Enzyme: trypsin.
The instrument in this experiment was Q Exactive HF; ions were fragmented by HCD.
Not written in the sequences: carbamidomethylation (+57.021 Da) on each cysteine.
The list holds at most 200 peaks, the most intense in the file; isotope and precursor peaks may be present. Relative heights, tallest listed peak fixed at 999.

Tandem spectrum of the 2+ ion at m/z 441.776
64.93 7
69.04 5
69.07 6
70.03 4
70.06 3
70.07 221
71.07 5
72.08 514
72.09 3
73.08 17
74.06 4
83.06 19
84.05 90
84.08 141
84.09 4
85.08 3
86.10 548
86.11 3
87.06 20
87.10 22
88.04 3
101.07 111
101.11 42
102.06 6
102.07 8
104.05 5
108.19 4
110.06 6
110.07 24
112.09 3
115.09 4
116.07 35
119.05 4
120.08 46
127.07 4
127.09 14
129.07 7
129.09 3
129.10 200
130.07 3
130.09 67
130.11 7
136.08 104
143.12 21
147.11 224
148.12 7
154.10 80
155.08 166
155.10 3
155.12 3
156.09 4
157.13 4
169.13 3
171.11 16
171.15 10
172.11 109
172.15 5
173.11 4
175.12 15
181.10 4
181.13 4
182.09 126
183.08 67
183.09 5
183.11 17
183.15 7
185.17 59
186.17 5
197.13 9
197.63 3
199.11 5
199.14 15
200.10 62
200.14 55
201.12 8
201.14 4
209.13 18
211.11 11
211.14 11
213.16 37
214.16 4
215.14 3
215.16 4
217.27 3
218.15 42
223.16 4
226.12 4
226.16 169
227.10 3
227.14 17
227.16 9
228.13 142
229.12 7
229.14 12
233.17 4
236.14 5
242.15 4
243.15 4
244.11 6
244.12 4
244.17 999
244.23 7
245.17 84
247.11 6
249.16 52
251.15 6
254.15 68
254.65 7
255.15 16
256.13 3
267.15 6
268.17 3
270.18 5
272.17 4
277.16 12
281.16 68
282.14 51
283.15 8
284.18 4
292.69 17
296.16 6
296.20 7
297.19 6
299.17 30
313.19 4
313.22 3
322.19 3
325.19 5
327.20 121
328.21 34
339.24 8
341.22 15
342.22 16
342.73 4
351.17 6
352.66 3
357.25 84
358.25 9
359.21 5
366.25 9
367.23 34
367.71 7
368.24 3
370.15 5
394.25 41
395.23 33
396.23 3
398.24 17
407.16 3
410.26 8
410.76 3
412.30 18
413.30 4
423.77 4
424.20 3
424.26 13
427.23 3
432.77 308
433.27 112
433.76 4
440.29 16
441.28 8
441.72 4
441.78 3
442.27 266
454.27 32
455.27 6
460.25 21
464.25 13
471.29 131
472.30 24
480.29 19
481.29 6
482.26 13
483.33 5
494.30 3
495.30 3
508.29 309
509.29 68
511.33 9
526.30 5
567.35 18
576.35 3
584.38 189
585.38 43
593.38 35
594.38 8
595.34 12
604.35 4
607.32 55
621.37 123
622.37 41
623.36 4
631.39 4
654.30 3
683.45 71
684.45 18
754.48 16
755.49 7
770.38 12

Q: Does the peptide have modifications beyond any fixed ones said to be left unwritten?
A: No, there is none to report.

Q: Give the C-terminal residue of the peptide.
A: It is lysine (K).

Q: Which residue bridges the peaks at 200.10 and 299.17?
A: The peaks are 99.07 apart, matching valine (V) with residue mass 99.07.

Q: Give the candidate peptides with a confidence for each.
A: QAVLNIPK
Match confidence: 0.99

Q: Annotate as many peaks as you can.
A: [(70.07, "Imm-P"), (71.07, "Imm-P+i"), (72.08, "Imm-V"), (73.08, "Imm-V+i"), (84.05, "Imm-Q-NH3"), (84.08, "Imm-K-NH3"), (85.08, "Imm-K-NH3+i"), (86.10, "Imm-L/I"), (87.06, "Imm-N"), (87.10, "Imm-L/I+i"), (101.07, "a_1"), (101.11, "Imm-K"), (102.07, "a_1+i"), (129.10, "y_1-H2O"), (130.09, "y_1-NH3"), (130.11, "y_1-H2O+i"), (143.12, "int AV-CO"), (147.11, "y_1"), (148.12, "y_1+i"), (171.11, "int AV"), (172.11, "a_2"), (173.11, "a_2+i"), (182.09, "b_2-H2O"), (183.08, "b_2-NH3"), (183.09, "b_2-H2O+i"), (183.15, "int IP-CO"), (185.17, "int VL-CO"), (186.17, "int VL-CO+i"), (200.10, "b_2"), (200.14, "int LN-CO"), (201.14, "int LN-CO+i"), (211.14, "int IP"), (213.16, "int VL"), (226.16, "y_2-H2O"), (227.14, "y_2-NH3"), (228.13, "int LN"), (229.14, "int LN+i"), (244.17, "y_2"), (245.17, "y_2+i"), (281.16, "b_3-H2O"), (282.14, "b_3-NH3"), (283.15, "b_3-NH3+i"), (284.18, "y_5-NH3^2"), (292.69, "y_5^2"), (299.17, "b_3"), (325.19, "int NIP"), (327.20, "int VLN"), (328.21, "int VLN+i"), (339.24, "y_3-H2O"), (341.22, "int LNI"), (342.22, "y_6^2"), (342.73, "y_6^2+i"), (357.25, "y_3"), (358.25, "y_3+i"), (394.25, "b_4-H2O"), (395.23, "b_4-NH3"), (396.23, "b_4-NH3+i"), (398.24, "int AVLN"), (432.77, "precursor-H2O^2"), (433.27, "precursor-H2O^2+i"), (440.29, "int VLNI"), (454.27, "y_4-NH3"), (455.27, "y_4-NH3+i"), (471.29, "y_4"), (472.30, "y_4+i"), (508.29, "b_5-H2O"), (509.29, "b_5-H2O+i"), (526.30, "b_5"), (567.35, "y_5-NH3"), (584.38, "y_5"), (585.38, "y_5+i"), (621.37, "b_6-H2O"), (683.45, "y_6"), (684.45, "y_6+i"), (754.48, "y_7"), (755.49, "y_7+i")]

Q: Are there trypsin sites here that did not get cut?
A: Missed cleavages: none.